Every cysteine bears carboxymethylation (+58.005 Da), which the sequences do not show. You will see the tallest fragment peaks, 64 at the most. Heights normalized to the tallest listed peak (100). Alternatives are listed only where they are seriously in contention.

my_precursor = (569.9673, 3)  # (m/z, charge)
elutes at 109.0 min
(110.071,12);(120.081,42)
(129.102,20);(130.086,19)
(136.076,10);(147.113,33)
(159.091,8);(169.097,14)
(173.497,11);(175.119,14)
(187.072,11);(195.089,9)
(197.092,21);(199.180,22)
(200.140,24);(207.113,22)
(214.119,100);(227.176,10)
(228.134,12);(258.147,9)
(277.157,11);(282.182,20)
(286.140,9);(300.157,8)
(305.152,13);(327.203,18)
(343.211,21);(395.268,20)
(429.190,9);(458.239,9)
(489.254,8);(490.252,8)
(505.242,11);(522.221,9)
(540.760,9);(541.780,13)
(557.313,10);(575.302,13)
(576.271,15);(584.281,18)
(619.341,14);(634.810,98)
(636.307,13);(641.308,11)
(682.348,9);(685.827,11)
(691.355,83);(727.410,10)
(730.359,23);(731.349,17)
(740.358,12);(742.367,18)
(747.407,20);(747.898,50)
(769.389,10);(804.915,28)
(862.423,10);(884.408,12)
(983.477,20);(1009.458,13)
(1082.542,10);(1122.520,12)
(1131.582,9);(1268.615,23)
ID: VNIIGEVVDQGSTNLK with a sodium ion in place of a proton (+21.982 Da); the site is not settled (good)
From protein: Gamma-adducin (ADD3, Q9UEY8)
Protein positions: 192-207
Species: Homo sapiens
Fragment matches:
* 147.113 = y1+ +K
* 619.341 = y6+
* 747.407 = y7+ +Q
* 884.408 = y8+ +D[Cation:Na]
* 983.477 = y9+ +V
* 1082.542 = y10+ +V
* 541.780 = y10++
* 1268.615 = y12+ +GE
* 634.810 = y12++
* 691.355 = y13++ +I
* 747.898 = y14++ +I
* 804.915 = y15++ +N
* 214.119 = b2+ +VN
* 327.203 = b3+ +I
* 129.102 = y1-H2O+
* 130.086 = y1-NH3+
* 682.348 = y13-H2O++
* 197.092 = b2-NH3+
* 187.072 = internal GE
* 199.180 = internal II-CO
* 200.140 = internal NI-CO
* 227.176 = internal II
* 228.134 = internal NI
* 286.140 = internal GEV
* 300.157 = internal IGE

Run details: Sampled organism(s): Homo sapiens. Recorded for this sample: material: immortalized podocytes, streptavidin pulldown; treatment: BioID bait Rac1; genotype: nucleotide-free mutant. The peptides come from proteins digested with trypsin. Acquired on Orbitrap Fusion.